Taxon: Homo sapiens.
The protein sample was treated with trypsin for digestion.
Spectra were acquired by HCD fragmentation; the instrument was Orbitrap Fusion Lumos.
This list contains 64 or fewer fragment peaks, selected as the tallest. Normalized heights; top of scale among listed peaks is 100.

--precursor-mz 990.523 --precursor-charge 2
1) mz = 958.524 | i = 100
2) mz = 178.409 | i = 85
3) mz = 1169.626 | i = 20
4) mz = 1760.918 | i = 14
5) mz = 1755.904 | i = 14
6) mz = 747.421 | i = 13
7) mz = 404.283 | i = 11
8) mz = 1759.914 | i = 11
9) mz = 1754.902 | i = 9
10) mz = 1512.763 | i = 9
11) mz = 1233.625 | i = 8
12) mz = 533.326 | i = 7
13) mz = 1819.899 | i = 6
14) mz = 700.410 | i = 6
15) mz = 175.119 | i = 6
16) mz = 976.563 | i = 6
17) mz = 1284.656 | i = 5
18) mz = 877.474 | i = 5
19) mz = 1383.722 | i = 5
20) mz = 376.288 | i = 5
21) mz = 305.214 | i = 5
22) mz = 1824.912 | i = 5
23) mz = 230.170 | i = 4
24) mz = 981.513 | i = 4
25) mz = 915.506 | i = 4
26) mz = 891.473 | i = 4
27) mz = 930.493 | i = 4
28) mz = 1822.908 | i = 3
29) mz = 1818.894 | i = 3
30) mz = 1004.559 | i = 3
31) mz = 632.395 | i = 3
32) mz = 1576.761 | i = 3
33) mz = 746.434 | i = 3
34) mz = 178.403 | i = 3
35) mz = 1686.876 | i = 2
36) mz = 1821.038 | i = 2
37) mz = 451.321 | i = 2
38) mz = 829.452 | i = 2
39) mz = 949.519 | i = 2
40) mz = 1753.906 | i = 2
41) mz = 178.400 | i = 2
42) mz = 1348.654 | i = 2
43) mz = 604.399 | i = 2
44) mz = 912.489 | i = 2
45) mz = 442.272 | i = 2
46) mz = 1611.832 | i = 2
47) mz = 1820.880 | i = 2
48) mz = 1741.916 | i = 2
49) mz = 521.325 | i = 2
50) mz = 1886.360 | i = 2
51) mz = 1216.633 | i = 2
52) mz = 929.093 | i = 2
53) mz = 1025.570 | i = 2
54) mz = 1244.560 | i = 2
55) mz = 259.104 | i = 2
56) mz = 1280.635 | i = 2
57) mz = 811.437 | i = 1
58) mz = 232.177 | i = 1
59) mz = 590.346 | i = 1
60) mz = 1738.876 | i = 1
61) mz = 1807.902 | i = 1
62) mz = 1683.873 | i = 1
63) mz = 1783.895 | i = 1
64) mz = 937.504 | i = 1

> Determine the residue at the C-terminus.
Arginine (R)

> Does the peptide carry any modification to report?
Yep: a TMTpro tag on the N-terminus and oxidation on M8.

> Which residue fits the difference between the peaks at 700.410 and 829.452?
A difference of 129.042 is observed; it matches glutamate (E), residue mass 129.043.

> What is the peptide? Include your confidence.
(+304.21)-VEVDGSIM(+15.99)EGGGQILR [99%]

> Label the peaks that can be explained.
* 175.119 = y1+
* 305.214 = tag ion
* 376.288 = a1+
* 404.283 = b1+
* 533.326 = b2+
* 604.399 = a3+
* 632.395 = b3+
* 700.410 = y7+
* 747.421 = b4+
* 811.437 = y8-H2O+
* 829.452 = y8+
* 891.473 = b6+
* 912.489 = y9-CH4SO+
* 958.524 = prec-CH4SO++
* 976.563 = a7+
* 981.513 = prec-H2O++
* 1004.559 = b7+
* 1025.570 = y10-CH4SO+
* 1169.626 = y12-CH4SO+
* 1216.633 = b9-CH4SO+
* 1233.625 = y12+
* 1280.635 = b9+
* 1284.656 = y13-CH4SO+
* 1348.654 = y13+
* 1383.722 = y14-CH4SO+
* 1512.763 = y15-CH4SO+
* 1576.761 = y15+

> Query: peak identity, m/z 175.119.
Ion y1+ is the peak at m/z 175.119: the last residue (R), charge 1+.

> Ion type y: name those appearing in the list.
y1, y7, y8, y12, y13 and y15.

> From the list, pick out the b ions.
b1, b2, b3, b4, b6, b7 and b9.